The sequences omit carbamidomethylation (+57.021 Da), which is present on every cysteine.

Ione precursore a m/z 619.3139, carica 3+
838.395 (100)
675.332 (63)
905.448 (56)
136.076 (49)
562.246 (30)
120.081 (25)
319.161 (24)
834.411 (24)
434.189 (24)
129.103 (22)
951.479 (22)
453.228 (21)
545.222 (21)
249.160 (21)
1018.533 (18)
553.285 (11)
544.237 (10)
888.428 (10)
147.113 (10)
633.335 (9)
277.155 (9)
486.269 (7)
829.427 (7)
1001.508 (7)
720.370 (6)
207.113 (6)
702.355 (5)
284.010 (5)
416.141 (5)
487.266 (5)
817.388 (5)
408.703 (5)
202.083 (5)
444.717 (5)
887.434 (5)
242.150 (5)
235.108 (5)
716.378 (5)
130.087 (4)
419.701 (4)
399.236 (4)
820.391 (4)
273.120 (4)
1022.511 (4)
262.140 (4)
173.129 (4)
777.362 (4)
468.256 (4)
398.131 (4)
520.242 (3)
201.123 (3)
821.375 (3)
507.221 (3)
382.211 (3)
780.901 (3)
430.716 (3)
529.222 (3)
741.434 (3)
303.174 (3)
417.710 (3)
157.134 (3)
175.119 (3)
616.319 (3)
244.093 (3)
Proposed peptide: KAAQSFSNALYLQDGDK, 99%
Mods: none | Formula: C81H126N22O28 | Monoisotopic mass: 1854.9112 Da | Error: +4.7 ppm | Matched intensity: 90% | Cleavages seen: 13 of 16 | From protein: Outer dynein arm-docking complex subunit 4 (ODAD4, Q96NG3) | Residues: 31-47 | Precursor neutral mass: 1854.920 Da | Residues whose order the peaks leave open: K1-Q4
Ions assigned: imm F at 120.081 | y1-H2O at 129.103 | y1-NH3 at 130.087 | imm Y at 136.076 | y1 at 147.113 | internal SN at 202.083 | internal SF-CO at 207.113 | internal SF at 235.108 | internal LQ at 242.150 | internal QD at 244.093 | internal LY-CO at 249.160 | y2 at 262.140 | internal SNA at 273.120 | internal LY at 277.155 | y3 at 319.161 | b4-NH3 at 382.211 | b4 at 399.236 | b8-H2O++ at 408.703 | internal QDGD at 416.141 | b8++ at 417.710 | y7++ at 419.701 | y4 at 434.189 | b9-NH3++ at 444.717 | b9++ at 453.228 | b5-H2O at 468.256 | b5 at 486.269 | internal YLQD at 520.242 | y5-H2O at 544.237 | y5-NH3 at 545.222 | y5 at 562.246 | b6 at 633.335 | y6 at 675.332 | b7-H2O at 702.355 | b7 at 720.370 | b8-NH3 at 817.388 | y7-H2O at 820.391 | y7-NH3 at 821.375 | b8 at 834.411 | y7 at 838.395 | b9-H2O at 887.434 | b9-NH3 at 888.428 | b9 at 905.448 | y8 at 951.479 | b10-NH3 at 1001.508 | b10 at 1018.533 | y9 at 1022.511

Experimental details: The sample was sourced from Homo sapiens. Fragmentation was carried out by HCD.